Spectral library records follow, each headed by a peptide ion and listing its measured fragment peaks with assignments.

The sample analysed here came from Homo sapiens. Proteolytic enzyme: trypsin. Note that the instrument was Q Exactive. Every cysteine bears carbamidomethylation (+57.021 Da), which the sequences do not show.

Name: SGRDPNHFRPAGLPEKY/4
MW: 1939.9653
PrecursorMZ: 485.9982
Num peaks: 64
101.071 2
102.055 4 Imm-E
110.072 6 Imm-H
112.087 2 Imm-R-NH3
114.092 2
115.087 3
120.081 3 Imm-F
129.102 100
130.065 7
132.081 2
136.076 18 Imm-Y
147.113 3
159.092 4
165.055 8
170.060 7
175.119 8
178.053 2
182.081 13 y1
195.113 4
199.108 3
219.392 3
227.103 6
240.134 5
246.156 3
268.639 2 y4++
301.161 2 b3
303.178 3
310.176 5 y2
338.184 2
342.186 3
344.204 4
355.200 3 internal PEK
360.199 26
366.684 7
416.190 28 b4
416.260 5
439.227 2
443.237 2
469.241 2 b13+++
475.226 27
480.264 4
480.593 5
482.782 4
491.787 10
536.273 4 y4
541.311 7
549.302 8
586.256 3
604.269 31
612.346 17
627.283 4 b6
638.302 2 b12-NH3++
646.816 8 b12++
689.363 8
694.842 3 b13-NH3++
697.436 10
699.419 3
701.375 2
703.358 12 b13++
725.430 31
732.363 6
742.461 4
816.410 4 b15++
853.527 4
Estimated probability: 99%